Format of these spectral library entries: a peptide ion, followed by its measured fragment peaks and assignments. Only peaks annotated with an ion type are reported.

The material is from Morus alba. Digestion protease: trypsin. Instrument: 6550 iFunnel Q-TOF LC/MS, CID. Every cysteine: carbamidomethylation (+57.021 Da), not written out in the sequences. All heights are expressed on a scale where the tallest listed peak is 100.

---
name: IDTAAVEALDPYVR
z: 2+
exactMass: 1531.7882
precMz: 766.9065
mz: [86.094, 175.115, 229.116, 383.189, 401.200, 473.245, 534.297, 571.300, 649.321, 701.349, 753.368, 757.892, 762.410, 771.381, 833.452, 962.499, 1061.558, 1132.603]
rel: [24, 19, 23, 23, 22, 21, 100, 32, 31, 21, 20, 54, 28, 36, 47, 64, 32, 42]
annotation: ["imm(L/I)", "y1", "b2", "b4-H2O", "b4", "y8-NH3^2", "y4", "b6", "y5", "y13-H2O^2", "b8-H2O", "precursor-H2O^2", "y6", "b8", "y7", "y8", "y9", "y10"]
ID confidence: 99%